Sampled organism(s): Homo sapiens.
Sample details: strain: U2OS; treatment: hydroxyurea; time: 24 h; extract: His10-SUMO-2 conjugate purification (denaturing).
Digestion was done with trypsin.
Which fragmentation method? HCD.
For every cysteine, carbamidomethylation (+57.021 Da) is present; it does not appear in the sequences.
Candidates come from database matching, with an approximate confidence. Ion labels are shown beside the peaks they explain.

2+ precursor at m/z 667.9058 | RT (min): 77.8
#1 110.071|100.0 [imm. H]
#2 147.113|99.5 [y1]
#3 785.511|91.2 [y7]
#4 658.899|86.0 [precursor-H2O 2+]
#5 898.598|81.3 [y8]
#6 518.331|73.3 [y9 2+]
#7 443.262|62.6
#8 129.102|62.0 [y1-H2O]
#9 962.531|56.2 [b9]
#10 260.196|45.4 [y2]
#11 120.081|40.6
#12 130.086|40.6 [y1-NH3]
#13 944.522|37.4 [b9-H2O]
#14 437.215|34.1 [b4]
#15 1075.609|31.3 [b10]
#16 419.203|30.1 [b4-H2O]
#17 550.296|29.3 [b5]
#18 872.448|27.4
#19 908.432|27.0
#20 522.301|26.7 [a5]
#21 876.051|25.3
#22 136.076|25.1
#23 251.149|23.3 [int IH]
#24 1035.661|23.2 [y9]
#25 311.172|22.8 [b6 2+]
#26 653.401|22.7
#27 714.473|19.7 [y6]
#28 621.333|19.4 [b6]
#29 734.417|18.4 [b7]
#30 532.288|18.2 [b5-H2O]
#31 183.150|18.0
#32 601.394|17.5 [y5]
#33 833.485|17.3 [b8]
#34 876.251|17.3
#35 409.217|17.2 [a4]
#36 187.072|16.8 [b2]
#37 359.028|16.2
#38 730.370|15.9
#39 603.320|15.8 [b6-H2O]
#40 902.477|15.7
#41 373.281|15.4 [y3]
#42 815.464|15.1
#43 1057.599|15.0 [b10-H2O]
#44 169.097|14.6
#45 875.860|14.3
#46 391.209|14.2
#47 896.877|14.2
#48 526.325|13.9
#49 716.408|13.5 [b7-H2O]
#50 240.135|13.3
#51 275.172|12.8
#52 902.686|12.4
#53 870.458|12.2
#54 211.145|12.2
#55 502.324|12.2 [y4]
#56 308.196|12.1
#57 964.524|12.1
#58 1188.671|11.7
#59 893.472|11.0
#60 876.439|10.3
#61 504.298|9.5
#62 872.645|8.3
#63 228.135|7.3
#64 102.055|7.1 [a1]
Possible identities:
* EGIHLALVELLK, high, 99%
Monoisotopic mass: 1333.7969 Da | Precursor error: +0.1 ppm | Explained intensity: 69% | Protein's organism: Homo sapiens | Observed mass: 1333.797 Da | Stretches of unproven order: E1-G2